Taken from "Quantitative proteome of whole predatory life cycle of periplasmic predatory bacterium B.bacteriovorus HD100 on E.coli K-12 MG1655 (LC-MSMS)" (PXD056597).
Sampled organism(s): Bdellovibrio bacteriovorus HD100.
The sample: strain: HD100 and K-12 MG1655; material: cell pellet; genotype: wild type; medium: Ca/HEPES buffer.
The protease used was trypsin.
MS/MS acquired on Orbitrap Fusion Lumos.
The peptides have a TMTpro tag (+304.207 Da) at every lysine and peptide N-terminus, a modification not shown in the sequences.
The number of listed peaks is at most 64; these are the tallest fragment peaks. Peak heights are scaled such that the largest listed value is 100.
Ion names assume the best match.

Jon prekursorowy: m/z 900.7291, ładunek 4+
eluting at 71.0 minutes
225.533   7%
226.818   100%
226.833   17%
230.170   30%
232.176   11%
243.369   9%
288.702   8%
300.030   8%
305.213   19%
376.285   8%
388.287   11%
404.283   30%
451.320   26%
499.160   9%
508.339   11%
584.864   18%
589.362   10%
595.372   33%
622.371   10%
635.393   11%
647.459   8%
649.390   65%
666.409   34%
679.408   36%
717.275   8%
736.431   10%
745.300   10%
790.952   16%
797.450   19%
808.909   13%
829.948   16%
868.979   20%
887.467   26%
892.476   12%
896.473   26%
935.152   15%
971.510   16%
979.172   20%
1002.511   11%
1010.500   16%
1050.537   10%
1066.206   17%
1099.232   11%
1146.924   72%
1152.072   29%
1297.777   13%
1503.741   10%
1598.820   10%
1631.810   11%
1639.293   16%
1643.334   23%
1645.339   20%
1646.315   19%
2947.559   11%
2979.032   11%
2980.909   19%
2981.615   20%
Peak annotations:
  305.213 tag ion
  376.285 a1
  404.283 b1
  451.320 y1
  508.339 y2
  584.864 b6^2
  589.362 b4
  595.372 y3
  649.390 b7^2
  666.409 y4
  679.408 y7^2
  736.431 b5
  790.952 b9^2
  797.450 y5
  829.948 y10^2
  887.467 y11^2
  892.476 b16^3
  896.473 p-17^4
  935.152 b17^3
  971.510 b12^2
  1002.511 b19^3
  1010.500 y13^2
  1050.537 b21^3
  1066.206 y21^3
  1152.072 y15^2
  1297.777 b7
  1598.820 y21^2
Rank 1: VGGAFKEPWMDDEGDKQMASGK (near certain, 99%)
Modifications: only the fixed ones
Molecular formula: C134[13C]28H255N31[15N]8O47S2
Monoisotopic mass: 3598.8906 Da
Backbone bonds with an ion: 15 of 21
Source protein: Activator of Hsp90 ATPase homologue 1/2-like C-terminal domain-containing protein (Bd1784, Q6MM60)
Location: 42-63
Precursor neutral mass: 3598.887 Da
Residues the ladder does not order: G2-A4, P8-W9, M10-D11, E13-D15